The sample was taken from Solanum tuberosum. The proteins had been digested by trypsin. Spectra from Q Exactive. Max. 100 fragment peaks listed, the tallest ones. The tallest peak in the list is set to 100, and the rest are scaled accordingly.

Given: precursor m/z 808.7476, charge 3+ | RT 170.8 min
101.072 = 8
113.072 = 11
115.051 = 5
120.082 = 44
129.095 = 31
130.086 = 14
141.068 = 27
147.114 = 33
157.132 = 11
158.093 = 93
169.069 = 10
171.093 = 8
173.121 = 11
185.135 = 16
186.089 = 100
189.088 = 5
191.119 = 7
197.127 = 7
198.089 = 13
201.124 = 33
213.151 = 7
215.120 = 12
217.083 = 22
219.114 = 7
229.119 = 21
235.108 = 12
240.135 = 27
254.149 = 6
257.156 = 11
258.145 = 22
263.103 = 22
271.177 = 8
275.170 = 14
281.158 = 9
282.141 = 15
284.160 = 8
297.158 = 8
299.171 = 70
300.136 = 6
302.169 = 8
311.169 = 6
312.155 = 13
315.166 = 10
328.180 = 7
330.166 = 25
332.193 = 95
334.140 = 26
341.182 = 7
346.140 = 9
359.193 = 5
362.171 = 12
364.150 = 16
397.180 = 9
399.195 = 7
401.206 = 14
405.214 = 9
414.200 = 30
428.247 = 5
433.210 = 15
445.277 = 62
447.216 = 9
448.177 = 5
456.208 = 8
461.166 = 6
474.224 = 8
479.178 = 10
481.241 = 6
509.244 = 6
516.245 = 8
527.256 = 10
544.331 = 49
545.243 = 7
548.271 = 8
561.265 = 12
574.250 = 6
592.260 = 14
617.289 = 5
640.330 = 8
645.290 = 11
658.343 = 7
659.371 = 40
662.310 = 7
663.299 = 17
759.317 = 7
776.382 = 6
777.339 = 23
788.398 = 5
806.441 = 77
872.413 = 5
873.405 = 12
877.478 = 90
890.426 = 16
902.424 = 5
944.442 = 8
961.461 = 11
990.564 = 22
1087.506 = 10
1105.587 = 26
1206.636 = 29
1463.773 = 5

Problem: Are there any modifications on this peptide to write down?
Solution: Negative.

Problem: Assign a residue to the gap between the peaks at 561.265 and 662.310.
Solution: The gap is 101.045, which matches threonine (T), residue mass 101.048.

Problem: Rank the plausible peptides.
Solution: NALDFTDLAGSLTDIAFDVLGQK, high

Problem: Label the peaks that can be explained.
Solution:
186.089: b2+
332.193: y3+
158.093: a2+
877.478: y8+
806.441: y7+
299.171: b3+
445.277: y4+
120.082: Imm-F
659.371: y6+
147.114: y1+
201.124: int SL
414.200: b4+
1206.636: y11+
1105.587: y10+
334.140: int AFD
330.166: int TDL
777.339: b7+
990.564: y9+
258.145: y2-NH3+
217.083: int TD
263.103: int DF
229.119: int LD
364.150: int DFT
890.426: b8+
282.141: b3-NH3+
433.210: int AFDV
130.086: y1-NH3+
401.206: int TDLA
275.170: y2+
312.155: int TDL-H2O
561.265: b5+
873.405: b8-NH3+
235.108: int DF-CO
362.171: int FDV
645.290: b6-NH3+
961.461: b9+
1087.506: b11-H2O+
315.166: y3-NH3+
479.178: int DFTD
346.140: int DFT-H2O
281.158: b3-H2O+
944.442: b9-NH3+
101.072: Imm-Q
271.177: a3+
284.160: int SLT-H2O
302.169: int SLT
191.119: int AF-CO
662.310: b6+
219.114: int AF
872.413: b8-H2O+
359.193: int GSLT
428.247: y4-NH3+
189.088: int TD-CO
1463.773: y14+

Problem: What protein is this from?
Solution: Lipoxygenase (O49150), residues 32 to 54.

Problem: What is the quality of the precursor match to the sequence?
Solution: The deviation from the calculated m/z of 808.7479 is -0.4 ppm.

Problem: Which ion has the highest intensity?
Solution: At m/z 186.089 the ion is b2+, which denotes the first 2 residues (NA), charge 1+.